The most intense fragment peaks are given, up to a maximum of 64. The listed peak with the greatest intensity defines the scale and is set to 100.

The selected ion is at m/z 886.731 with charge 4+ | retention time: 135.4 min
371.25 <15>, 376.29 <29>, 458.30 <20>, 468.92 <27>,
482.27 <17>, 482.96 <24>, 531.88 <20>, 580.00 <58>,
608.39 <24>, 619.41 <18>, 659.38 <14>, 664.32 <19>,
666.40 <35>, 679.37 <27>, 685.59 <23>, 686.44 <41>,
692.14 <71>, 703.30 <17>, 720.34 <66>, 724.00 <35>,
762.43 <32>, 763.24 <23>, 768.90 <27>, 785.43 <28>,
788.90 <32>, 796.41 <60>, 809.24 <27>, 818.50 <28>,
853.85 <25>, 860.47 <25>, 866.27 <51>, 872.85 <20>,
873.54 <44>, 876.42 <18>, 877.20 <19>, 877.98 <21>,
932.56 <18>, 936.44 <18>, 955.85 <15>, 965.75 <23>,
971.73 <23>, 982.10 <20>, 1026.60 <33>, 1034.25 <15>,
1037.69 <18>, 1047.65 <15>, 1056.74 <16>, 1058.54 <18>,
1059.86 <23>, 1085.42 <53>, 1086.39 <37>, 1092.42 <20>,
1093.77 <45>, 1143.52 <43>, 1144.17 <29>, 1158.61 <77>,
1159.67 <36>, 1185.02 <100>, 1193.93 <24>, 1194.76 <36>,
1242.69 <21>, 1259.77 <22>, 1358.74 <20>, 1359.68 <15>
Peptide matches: {"[TMT6plex]-VHIQGAQVESQEVTIHSIVTPEFVDLSVPR": "fairly high, 90%"}
Calculated mass: 3542.8936 Da
Explained intensity: 34%
Identified fragments: 371.25 y3; 458.30 y4; 482.27 b7++; 580.00 y10++; 686.44 y6; 692.14 b17+++; 762.43 b19+++; 785.43 y7; 796.41 b20+++; 932.56 y8; 955.85 y17++; 1093.77 b18++; 1143.52 b19++; 1158.61 y10; 1159.67 y10 13C; 1193.93 b20++; 1259.77 y11; 1358.74 y12; 1359.68 y12 13C

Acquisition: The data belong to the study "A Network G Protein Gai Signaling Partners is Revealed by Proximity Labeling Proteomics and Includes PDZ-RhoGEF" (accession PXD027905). Sample organism: Homo sapiens. Reduction with DTT, chloroacetamide alkylation, trypsin digestion, C18 desalting, TMT10plex labeling, pooled, high-pH reversed-phase fractionation into 8 fractions; nano-LC C18 50 cm, Orbitrap Fusion, multinotch SPS-MS3 quantitation. The protein sample was treated with trypsin for digestion. Acquisition details: instrument Orbitrap Fusion, fragmentation CID. Fragment m/z values are accurate only to about 0.5.